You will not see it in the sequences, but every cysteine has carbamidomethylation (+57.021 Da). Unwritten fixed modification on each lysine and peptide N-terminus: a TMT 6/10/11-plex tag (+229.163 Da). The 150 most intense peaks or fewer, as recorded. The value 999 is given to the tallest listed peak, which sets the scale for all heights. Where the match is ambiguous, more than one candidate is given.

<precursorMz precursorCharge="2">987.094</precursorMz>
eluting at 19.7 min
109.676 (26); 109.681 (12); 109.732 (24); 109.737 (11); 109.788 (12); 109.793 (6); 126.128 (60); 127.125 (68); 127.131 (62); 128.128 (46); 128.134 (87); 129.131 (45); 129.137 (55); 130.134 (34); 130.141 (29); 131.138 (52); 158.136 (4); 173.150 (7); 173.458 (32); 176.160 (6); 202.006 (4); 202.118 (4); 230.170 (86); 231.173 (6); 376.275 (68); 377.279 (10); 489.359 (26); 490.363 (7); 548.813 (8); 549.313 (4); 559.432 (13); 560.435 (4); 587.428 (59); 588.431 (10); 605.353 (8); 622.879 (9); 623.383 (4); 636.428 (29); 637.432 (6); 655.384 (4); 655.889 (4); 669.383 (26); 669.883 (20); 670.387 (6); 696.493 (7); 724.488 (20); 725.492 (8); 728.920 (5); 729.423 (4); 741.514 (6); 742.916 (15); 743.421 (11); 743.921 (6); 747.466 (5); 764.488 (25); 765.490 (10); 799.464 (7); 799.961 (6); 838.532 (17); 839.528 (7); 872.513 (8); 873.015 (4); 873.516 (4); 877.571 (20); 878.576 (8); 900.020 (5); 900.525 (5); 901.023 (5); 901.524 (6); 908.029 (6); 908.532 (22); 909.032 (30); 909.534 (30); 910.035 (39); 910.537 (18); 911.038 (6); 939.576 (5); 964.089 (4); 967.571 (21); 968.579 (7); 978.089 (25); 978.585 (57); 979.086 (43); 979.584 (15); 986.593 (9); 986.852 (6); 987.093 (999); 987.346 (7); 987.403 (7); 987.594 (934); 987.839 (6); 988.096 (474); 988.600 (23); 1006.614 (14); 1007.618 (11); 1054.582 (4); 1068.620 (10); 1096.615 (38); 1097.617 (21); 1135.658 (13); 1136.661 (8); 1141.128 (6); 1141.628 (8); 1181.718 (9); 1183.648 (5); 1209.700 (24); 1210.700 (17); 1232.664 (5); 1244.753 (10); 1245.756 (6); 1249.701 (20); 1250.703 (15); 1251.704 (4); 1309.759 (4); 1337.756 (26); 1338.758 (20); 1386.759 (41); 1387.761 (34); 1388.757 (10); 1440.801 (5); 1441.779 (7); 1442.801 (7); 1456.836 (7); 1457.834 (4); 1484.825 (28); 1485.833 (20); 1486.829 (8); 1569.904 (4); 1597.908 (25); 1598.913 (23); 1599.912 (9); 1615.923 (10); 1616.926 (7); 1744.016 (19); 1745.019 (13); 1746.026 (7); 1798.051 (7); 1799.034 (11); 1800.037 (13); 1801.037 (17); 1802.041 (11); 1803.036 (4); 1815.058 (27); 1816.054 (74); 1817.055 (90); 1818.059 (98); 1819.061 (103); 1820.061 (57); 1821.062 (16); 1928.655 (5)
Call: KHNEEIQFLK
Certainty: secure
Modified residues: only the fixed ones
Formula: C82[13C]12H152N19[15N]3O23
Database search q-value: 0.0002
Protein match: Axonemal dynein light intermediate polypeptide 1 (DNALI1, O14645)
Species: Homo sapiens
Measured neutral mass: 1972.173 Da
Stretches of unproven order: none
Peak identities: y1 = 376.28, y2 = 489.36, y3 = 636.43, y4 = 764.49, y5 = 877.57, y6 = 1006.61, y7 = 1135.66, y8 = 1249.70, y9 = 1386.76, b1 = 587.43, b2 = 724.49, b3 = 838.53, b4 = 967.57, b5 = 1096.62, b5^2+ = 548.81, b6 = 1209.70, b6^2+ = 605.35, b7 = 1337.76, b7^2+ = 669.38, b8 = 1484.83, b8^2+ = 742.92, b9 = 1597.91, b9^2+ = 799.46, y4-NH3 = 747.47, y8-NH3 = 1232.66, a1 = 559.43, a2 = 696.49, a4 = 939.58, a5 = 1068.62, a7 = 1309.76, a8 = 1456.84, prec-H2O^2+ = 978.09, prec-NH3^2+ = 978.59, prec^2+ = 987.09, intact tag = 230.17, reporter ion = 126.13, reporter ion = 127.13, reporter ion = 127.13, reporter ion = 128.13, reporter ion = 128.13, reporter ion = 129.13, reporter ion = 129.14, reporter ion = 130.13, reporter ion = 130.14, reporter ion = 131.14, intact tag iso1 = 231.17, y1 iso1 = 377.28, y2 iso1 = 490.36, b5^2+ iso1 = 549.31, a1 iso1 = 560.44, b1 iso1 = 588.43, y3 iso1 = 637.43, b7^2+ iso1 = 669.88, b7^2+ iso2 = 670.39, b2 iso1 = 725.49, b8^2+ iso1 = 743.42, b8^2+ iso2 = 743.92, y4 iso1 = 765.49, b9^2+ iso1 = 799.96, b3 iso1 = 839.53, y5 iso1 = 878.58, b4 iso1 = 968.58, prec-NH3^2+ iso1 = 979.09, prec-NH3^2+ iso2 = 979.58, prec^2+ iso1 = 987.59, prec^2+ iso2 = 988.10, prec^2+ iso3 = 988.60, y6 iso1 = 1007.62, b5 iso1 = 1097.62, y7 iso1 = 1136.66, b6 iso1 = 1210.70, y8 iso1 = 1250.70, y8 iso2 = 1251.70, b7 iso1 = 1338.76, y9 iso1 = 1387.76, y9 iso2 = 1388.76, a8 iso1 = 1457.83, b8 iso1 = 1485.83, b8 iso2 = 1486.83, b9 iso1 = 1598.91, b9 iso2 = 1599.91

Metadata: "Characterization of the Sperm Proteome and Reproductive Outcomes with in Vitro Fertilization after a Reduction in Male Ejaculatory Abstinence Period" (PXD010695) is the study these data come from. The specimen is from Homo sapiens. Enzymatic digestion was performed using trypsin. Fragmentation was carried out by HCD, with Orbitrap Fusion as the instrument.